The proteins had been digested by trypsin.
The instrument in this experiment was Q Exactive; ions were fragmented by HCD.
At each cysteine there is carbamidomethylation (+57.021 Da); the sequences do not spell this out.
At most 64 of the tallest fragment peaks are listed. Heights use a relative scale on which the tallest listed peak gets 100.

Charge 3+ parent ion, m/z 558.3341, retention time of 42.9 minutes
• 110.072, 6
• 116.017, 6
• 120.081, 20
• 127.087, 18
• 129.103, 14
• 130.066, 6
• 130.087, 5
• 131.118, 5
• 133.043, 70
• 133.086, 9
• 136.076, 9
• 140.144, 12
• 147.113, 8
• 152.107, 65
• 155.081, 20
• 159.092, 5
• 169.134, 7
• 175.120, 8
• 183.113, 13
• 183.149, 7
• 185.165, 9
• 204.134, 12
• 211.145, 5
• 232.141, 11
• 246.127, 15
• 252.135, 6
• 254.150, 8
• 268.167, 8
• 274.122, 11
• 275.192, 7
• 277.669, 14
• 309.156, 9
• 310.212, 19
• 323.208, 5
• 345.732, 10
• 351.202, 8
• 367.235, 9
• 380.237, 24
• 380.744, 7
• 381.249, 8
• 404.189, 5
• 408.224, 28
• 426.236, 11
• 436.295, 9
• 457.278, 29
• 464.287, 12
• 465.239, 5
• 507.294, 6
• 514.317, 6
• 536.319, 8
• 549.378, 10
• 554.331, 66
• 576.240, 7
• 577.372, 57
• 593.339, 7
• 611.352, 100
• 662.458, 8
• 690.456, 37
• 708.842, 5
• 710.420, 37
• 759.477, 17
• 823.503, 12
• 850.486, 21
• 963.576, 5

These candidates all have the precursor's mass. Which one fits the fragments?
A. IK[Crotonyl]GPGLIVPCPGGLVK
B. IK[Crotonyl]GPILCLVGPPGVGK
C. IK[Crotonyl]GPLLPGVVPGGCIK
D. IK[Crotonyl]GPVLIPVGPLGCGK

Select B (IK[Crotonyl]GPILCLVGPPGVGK). Matched b and y ions per candidate: 4 for A, 17 for B, 7 for C and 5 for D.

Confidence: 0.99
Ion assignments:
y7+: 611.352
imm C(cam): 133.043
y6+: 554.331
y3++: 152.107
b5+: 577.372
y8+: 710.420
b6+: 690.456
y5+: 457.278
internal PPGVG: 408.224
b7+: 850.486
internal GP: 155.081
b2+: 310.212
internal GP-CO: 127.087
internal LC-CO: 246.127
y1-H2O+: 129.103
y6++: 277.669
b4+: 464.287
y2+: 204.134
y9+: 823.503
internal LC: 274.122
b6++: 345.732
a5+: 549.378
a4+: 436.295
internal GPPG: 309.156
b3+: 367.235
internal K[Crotonyl]G: 254.150
y1+: 147.113
internal GPIL: 381.249
internal GPI: 268.167
internal K[Crotonyl]GP: 351.202
a6+: 662.458
internal PI-CO: 183.149
internal GPP: 252.135
b8+: 963.576
internal PI: 211.145
y1-NH3+: 130.087